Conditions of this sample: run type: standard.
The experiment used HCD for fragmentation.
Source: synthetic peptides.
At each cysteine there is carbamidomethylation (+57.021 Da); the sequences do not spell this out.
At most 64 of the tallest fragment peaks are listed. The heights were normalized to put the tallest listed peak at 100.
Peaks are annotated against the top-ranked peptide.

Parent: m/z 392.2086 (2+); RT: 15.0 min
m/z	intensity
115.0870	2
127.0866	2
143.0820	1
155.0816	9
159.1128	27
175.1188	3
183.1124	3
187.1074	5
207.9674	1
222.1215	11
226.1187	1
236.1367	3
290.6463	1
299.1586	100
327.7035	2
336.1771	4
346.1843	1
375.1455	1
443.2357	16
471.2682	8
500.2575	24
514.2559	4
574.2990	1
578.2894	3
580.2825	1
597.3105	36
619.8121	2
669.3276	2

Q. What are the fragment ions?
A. y1 +R (175.1188), y3 +GN (346.1843), y4 +P (443.2357), y4^2 (222.1215), y5 +G (500.2575), y6 +P (597.3105), y6^2 (299.1586), b2 +SV (187.1074), y6-NH3 (580.2825), y6-NH3^2 (290.6463), a2 (159.1128), int(PG-CO) (127.0866), int(PG) (155.0816)

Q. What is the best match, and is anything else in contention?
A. SVPGPGNR
Certainty: almost certain
Lower-ranked matches: n/a

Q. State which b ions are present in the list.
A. b2.